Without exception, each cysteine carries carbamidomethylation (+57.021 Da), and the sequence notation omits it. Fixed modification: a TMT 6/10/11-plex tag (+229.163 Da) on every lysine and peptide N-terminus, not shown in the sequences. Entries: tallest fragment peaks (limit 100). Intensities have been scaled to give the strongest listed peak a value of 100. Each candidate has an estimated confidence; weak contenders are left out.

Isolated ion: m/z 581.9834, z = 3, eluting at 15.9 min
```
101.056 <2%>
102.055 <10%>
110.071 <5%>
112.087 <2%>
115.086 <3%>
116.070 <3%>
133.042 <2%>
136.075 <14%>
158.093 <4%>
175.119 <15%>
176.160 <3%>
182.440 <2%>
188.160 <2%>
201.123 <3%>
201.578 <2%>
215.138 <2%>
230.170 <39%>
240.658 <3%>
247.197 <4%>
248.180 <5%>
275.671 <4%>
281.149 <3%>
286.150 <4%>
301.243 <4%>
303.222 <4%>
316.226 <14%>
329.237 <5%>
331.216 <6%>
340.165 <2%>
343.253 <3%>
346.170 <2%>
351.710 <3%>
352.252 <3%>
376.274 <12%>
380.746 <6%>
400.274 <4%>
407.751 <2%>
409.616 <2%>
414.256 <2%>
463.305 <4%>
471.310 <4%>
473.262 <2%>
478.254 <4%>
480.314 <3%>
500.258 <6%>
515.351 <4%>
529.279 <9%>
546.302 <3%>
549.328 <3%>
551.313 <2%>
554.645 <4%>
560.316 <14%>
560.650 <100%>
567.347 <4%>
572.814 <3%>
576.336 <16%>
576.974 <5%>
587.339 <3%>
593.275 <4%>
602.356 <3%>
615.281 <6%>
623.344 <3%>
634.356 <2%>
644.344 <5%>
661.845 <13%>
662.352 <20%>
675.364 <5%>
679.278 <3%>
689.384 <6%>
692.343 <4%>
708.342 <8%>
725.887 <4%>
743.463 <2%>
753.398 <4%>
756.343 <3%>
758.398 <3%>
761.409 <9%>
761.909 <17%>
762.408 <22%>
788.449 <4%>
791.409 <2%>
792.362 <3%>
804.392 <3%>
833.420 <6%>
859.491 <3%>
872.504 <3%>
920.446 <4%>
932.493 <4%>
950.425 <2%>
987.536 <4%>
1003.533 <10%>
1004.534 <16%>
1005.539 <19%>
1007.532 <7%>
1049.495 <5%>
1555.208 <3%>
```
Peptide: TM[+15.9949]DYVEEVRK (confidence 0.90)
Molecular formula: C70[13C]8H128N16[15N]2O24S | Explained intensity: 41% | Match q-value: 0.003 | Source protein: Vesicle amine transport 1 (VAT1, A0A8V0ZQV0) | Residues: 225-234
Peak assignments: 376.274: y1; 316.226: y3(2+); 380.746: y4(2+); 576.336: y7(2+); 331.216: b1; 478.254: b2; 593.275: b3; 756.343: b4; 515.351: y2-17; 743.463: y4-17; 872.504: y5-17; 414.256: b2-64; 529.279: b3-64; 692.343: b4-64; 791.409: b5-64; 1049.495: b7-64; 303.222: a1; 560.650: precursor-64(3+); 102.055: immonium E; 112.087: immonium R-17; 136.075: immonium Y; 230.170: cleaved tag

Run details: The origin of the sample is Gallus gallus. Experimental condition: strain: specific-pathogen-free chicken; material: bursa of Fabricius; fraction: 5. The peptides result from digestion with trypsin. Instrument: Q Exactive Plus, HCD.